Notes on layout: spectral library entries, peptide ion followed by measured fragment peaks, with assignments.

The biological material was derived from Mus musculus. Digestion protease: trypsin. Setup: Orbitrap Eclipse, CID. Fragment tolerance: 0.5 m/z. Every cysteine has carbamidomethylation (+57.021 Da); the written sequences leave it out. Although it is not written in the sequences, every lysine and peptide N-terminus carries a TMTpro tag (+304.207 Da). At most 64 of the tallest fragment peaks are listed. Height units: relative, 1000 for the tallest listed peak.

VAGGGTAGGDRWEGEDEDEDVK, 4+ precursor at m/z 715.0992
803.1;1000, 451.4;774 <y1>, 770.2;373 <y19-H2O^3 or b20^3>, 760.1;367 <b13^2>, 683.0;281
695.4;234 <b12^2>, 1274.7;217, 1272.8;211, 1273.7;195, 1154.5;190 <b20^2 or y19-H2O^2>
1269.6;184, 1157.7;177, 1155.1;172, 647.0;168, 1268.7;161
697.4;159, 1271.8;155, 853.0;155 <b15^2>, 687.8;153, 706.2;147
994.6;141, 693.7;133, 804.0;131, 991.8;128 <y14^2>, 665.4;122 <y3>
993.5;116, 969.5;106, 1270.6;94, 452.2;94 <y1 isotope>, 790.3;93
604.1;93, 794.4;92 <y4>, 591.3;91, 731.7;88, 550.3;87 <y2>
851.4;86, 272.1;85, 691.7;82, 1275.8;80, 797.0;77
833.5;76, 704.5;74 <y16^3>, 854.2;74, 974.8;73, 1267.7;73
579.2;72, 895.6;72, 674.6;68, 970.3;65, 698.5;65
1158.7;65, 696.5;62, 450.2;60, 686.9;59, 764.0;59
637.0;57, 900.3;57, 678.9;56, 669.8;55, 866.5;55
703.6;51, 975.6;51, 909.4;49 <y5>, 609.3;47
Match confidence: almost certain